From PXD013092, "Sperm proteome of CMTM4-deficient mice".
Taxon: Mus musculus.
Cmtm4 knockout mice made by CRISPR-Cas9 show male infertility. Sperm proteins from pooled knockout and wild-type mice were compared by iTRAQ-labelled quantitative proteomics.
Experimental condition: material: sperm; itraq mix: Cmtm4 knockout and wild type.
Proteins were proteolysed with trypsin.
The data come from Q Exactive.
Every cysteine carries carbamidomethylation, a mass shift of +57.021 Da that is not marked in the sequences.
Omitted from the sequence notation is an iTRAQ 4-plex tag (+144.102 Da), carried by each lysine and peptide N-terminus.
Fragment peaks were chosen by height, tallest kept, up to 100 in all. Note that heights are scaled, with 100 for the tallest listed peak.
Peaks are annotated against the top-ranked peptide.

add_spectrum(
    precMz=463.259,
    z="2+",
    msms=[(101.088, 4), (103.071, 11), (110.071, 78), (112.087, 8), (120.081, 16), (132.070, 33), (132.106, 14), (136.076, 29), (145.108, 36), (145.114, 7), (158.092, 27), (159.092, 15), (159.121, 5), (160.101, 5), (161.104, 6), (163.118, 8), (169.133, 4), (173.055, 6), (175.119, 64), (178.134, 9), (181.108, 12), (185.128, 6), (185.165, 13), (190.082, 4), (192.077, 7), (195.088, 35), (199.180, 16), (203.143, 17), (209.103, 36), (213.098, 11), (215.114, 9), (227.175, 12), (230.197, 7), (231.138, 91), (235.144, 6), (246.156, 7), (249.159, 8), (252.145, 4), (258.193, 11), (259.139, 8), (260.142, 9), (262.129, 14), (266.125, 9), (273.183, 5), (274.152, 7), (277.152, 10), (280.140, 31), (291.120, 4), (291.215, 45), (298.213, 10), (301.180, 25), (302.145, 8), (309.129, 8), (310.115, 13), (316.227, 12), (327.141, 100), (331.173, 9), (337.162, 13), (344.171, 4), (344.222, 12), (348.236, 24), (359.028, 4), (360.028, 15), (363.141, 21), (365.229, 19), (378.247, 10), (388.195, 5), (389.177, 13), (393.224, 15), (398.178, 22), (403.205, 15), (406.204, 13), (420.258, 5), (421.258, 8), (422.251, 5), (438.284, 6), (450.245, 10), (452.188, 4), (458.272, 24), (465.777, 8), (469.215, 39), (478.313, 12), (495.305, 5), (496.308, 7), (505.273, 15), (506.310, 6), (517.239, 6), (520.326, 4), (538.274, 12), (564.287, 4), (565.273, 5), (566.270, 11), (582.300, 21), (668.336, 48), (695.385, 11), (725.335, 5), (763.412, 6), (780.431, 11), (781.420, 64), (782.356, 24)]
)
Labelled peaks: [(112.087, "imm R-NH3"), (136.076, "imm Y"), (145.108, "tag ion"), (158.092, "y1-NH3"), (175.119, "y1"), (215.114, "y2-NH3"), (230.197, "a1"), (258.193, "b1"), (302.145, "y3-NH3"), (388.195, "y4-H2O"), (389.177, "y4-NH3"), (406.204, "y4"), (421.258, "b2"), (505.273, "y5"), (520.326, "b3"), (668.336, "y6")]
Peptide candidates:
- LYVSSGR, 0.85
Mods: only the fixed ones; Calculated monoisotopic mass: 924.5151 Da; Backbone bonds with an ion: 4 of 6; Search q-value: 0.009; Protein's organism: Mus musculus; Residues whose order the peaks leave open: S4-G6